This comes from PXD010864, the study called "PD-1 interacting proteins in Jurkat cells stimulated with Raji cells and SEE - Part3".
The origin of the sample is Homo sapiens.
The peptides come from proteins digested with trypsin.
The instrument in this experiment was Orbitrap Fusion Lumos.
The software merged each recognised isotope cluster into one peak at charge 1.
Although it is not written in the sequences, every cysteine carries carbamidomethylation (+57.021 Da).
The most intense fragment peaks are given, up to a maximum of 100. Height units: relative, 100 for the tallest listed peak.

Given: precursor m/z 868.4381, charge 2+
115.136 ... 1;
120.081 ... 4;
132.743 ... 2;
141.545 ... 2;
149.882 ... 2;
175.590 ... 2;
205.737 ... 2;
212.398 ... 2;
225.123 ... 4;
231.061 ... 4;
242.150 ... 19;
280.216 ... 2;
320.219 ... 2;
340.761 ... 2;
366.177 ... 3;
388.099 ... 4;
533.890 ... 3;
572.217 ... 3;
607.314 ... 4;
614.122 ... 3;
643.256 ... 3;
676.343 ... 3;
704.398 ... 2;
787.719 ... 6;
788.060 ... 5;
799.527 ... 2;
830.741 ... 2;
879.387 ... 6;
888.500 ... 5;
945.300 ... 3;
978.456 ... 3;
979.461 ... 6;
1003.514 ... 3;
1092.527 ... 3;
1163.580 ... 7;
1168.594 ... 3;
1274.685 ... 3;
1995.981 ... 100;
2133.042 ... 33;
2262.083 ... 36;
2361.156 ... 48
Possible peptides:
  QIAEAYDVLSDPMKR (confidence 60%)
Assigned peaks: 225.123: b2-NH3; 242.150: b2; 676.343: b6; 1003.514: b9